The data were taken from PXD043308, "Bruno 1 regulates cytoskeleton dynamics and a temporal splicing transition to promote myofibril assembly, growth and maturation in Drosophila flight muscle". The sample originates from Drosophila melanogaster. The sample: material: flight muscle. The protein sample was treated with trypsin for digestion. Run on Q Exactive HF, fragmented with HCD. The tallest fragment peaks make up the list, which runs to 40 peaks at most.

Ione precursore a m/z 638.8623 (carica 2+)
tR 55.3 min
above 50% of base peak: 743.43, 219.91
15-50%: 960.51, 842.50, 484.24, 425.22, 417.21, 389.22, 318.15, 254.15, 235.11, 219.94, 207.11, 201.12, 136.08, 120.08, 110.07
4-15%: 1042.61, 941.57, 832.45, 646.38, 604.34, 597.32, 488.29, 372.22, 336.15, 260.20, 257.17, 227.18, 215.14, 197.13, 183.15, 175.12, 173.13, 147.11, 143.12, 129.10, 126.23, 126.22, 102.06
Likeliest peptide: YATVVPSGIEIK (99%)
Modified residues: none; Elemental formula: C59H97N13O18; Calculated mass: 1275.7075 Da; Precursor mass error: +2.0 ppm; Explained intensity: 63%; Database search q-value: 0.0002; Source protein: Cuticular protein 76Bd, isoform C (Cpr76Bd, M9PFX4); Location: 135-146; Taxon: Drosophila melanogaster; Residues the ladder does not order: Y1-A2, S7-E10
Ions assigned: [(743.43, "y7"), (136.08, "imm Y"), (842.50, "y8"), (318.15, "b3-H2O"), (207.11, "a2"), (417.21, "b4-H2O"), (235.11, "b2"), (484.24, "int(PSGIE)"), (201.12, "int(TV)"), (173.13, "int(TV-CO)"), (336.15, "b3"), (597.32, "int(PSGIEI)"), (129.10, "y1-H2O"), (941.57, "y9"), (147.11, "y1"), (372.22, "y7 2+"), (1042.61, "y10"), (102.06, "imm E"), (197.13, "int(VP)"), (260.20, "y2"), (646.38, "y6")]